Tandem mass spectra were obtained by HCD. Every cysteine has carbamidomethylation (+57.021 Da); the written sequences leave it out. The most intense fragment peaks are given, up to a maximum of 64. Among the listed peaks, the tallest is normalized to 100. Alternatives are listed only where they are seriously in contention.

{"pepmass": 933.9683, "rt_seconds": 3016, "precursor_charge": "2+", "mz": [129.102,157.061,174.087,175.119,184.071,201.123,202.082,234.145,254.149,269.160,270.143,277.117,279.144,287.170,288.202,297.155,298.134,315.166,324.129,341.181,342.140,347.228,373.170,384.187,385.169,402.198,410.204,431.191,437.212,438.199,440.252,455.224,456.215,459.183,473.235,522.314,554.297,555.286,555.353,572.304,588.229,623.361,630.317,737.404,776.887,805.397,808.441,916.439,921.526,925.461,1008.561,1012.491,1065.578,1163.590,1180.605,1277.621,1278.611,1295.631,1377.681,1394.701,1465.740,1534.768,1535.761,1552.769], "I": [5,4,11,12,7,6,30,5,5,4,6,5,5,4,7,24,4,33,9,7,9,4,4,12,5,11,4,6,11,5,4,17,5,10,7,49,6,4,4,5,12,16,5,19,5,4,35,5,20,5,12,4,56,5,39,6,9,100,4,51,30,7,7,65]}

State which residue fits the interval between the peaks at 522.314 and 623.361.
Observed 101.047, residue mass 101.048, matched to threonine (T).

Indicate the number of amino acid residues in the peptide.
18 residues.

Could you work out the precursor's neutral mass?
First m/z − 1.00728, then × 2: 1865.922 Da.

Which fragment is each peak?
174.087 -> a2 | 175.119 -> y1 | 184.071 -> b2-H2O | 201.123 -> internal SI | 202.082 -> b2 | 287.170 -> a3 | 288.202 -> y2 | 297.155 -> b3-H2O | 315.166 -> b3 | 373.170 -> internal SAVD | 384.187 -> b4-H2O | 385.169 -> b4-NH3 | 402.198 -> b4 | 455.224 -> b5-H2O | 473.235 -> b5 | 522.314 -> y4 | 554.297 -> b6-H2O | 572.304 -> b6 | 623.361 -> y5 | 737.404 -> y6 | 776.887 -> y15²⁺ | 808.441 -> y7 | 921.526 -> y8 | 925.461 -> parent-NH3²⁺ | 1008.561 -> y9 | 1065.578 -> y10 | 1180.605 -> y11 | 1277.621 -> y12-H2O | 1278.611 -> y12-NH3 | 1295.631 -> y12 | 1377.681 -> y13-NH3 | 1394.701 -> y13 | 1465.740 -> y14 | 1534.768 -> y15-H2O | 1535.761 -> y15-H2O M+1 | 1552.769 -> y15

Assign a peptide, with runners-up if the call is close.
1. NSISAVDN[Deamidated]GSLANTPHLR - 99%